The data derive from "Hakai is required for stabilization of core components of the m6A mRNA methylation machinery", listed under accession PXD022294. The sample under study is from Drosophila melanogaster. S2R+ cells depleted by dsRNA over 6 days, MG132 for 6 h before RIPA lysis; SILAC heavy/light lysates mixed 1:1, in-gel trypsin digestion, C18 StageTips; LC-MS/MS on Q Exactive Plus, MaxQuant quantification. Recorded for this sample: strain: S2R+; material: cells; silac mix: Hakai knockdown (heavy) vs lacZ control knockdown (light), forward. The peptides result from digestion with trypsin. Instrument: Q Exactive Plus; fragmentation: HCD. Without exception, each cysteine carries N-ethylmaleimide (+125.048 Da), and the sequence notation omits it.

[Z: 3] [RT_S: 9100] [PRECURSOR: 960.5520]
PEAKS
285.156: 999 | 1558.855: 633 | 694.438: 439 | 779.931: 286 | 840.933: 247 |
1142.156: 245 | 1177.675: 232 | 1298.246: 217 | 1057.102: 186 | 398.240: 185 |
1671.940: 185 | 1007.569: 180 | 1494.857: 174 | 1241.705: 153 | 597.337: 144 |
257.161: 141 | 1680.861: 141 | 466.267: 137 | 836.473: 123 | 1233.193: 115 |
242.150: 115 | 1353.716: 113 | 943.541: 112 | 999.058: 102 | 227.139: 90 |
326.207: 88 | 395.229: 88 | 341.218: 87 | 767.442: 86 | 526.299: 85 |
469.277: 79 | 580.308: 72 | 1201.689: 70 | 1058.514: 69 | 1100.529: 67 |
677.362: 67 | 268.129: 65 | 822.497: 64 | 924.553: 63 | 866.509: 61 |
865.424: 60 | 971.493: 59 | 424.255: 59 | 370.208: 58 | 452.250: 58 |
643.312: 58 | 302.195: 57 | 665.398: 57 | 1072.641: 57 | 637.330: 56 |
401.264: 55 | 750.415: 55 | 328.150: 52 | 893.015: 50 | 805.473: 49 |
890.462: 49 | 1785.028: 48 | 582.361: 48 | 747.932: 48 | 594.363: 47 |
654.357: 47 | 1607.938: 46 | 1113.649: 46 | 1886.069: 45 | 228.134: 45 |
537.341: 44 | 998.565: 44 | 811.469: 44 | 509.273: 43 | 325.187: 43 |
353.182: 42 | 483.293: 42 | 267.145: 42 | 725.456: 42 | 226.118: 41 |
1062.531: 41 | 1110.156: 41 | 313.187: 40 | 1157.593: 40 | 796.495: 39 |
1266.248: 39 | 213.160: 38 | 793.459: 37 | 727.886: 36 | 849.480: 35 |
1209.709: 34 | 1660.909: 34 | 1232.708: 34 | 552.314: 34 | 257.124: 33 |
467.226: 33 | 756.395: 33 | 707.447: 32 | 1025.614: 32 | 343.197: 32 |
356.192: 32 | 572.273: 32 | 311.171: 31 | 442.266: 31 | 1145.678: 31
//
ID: NAVIQAGLVQTILPM[+15.9949]LEIHQPPVVFK[+8.0142]
P(correct): 99%
Mods: oxidation on M15 and a heavy SILAC label on K26 | Calculated monoisotopic mass: 2878.6234 Da | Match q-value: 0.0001 | From protein: GTPase-GDP dissociation stimulator vimar (vimar, A1Z6S7) | Location: 397-422 | Measured neutral mass: 2878.634 Da | Order not shown by the fragments: N1-V3, P14-L16, I18-H19, P21-V23, F25-K26
Annotated peaks: {"internal VI": 213.160, "internal QP": 226.118, "internal VQ": 228.134, "internal IQ": 242.150, "internal QAG": 257.124, "a3": 257.161, "b3-H2O": 267.145, "b3-NH3": 268.129, "b3": 285.156, "y2": 302.195, "internal IQA": 313.187, "internal QTI-H2O": 325.187, "internal VIQ": 341.218, "internal QTI": 343.197, "internal IQAG": 370.208, "b4": 398.240, "y3": 401.264, "internal LVQT": 442.266, "b5-NH3": 509.273, "b5": 526.299, "b6-NH3": 580.308, "b6": 597.337, "b7-NH3": 637.330, "b7": 654.357, "y6": 694.438, "y13-CH4SO 2+": 747.932, "b8-NH3": 750.415, "b8": 767.442, "y13 2+": 779.931, "y7-NH3": 805.473, "y7": 822.497, "y14 2+": 836.473, "b9-NH3": 849.480, "b9": 866.509, "y15 2+": 893.015, "y16 2+": 943.541, "y17-H2O 2+": 998.565, "y17-NH3 2+": 999.058, "y17 2+": 1007.569, "y18 2+": 1057.102, "y9": 1072.641, "y20-CH4SO 2+": 1110.156, "y19 2+": 1113.649, "y20 2+": 1142.156, "y21-CH4SO 2+": 1145.678, "y21 2+": 1177.675, "y10": 1201.689, "y22-CH4SO 2+": 1209.709, "y22-H2O 2+": 1232.708, "y22-NH3 2+": 1233.193, "y22 2+": 1241.705, "y23-CH4SO 2+": 1266.248, "y23 2+": 1298.246, "y13-CH4SO": 1494.857, "y13": 1558.855, "y14-CH4SO": 1607.938, "y14": 1671.940, "y15": 1785.028, "y16": 1886.069}